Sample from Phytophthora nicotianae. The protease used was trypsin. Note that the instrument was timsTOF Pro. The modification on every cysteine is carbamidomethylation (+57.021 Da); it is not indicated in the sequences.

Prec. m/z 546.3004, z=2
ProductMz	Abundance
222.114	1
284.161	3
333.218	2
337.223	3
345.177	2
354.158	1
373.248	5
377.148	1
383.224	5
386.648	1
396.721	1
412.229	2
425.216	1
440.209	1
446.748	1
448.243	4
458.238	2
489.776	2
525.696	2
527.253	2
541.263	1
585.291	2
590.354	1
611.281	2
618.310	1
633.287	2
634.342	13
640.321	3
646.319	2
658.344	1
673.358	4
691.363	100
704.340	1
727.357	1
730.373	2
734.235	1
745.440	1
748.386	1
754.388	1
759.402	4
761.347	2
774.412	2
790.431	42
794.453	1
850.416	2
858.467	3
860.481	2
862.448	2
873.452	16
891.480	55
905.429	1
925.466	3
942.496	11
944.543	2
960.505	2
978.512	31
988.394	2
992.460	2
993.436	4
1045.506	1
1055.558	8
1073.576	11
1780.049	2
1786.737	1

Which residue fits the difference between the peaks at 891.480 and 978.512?
Observed 87.032, residue mass 87.032, matched to serine (S).

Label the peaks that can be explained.
y(3) (333.218) | y(4) (448.243) | y(6) (634.342) | y(7) (691.363) | y(8) (790.431) | y(9) (891.480) | y(10) (978.512) | b(9) (858.467) | y(7)-H2O (673.358) | y(10)-H2O (960.505) | b(3)-H2O (284.161) | int. STVG (345.177)

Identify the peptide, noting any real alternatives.
- LSTVGSVDVSK	99%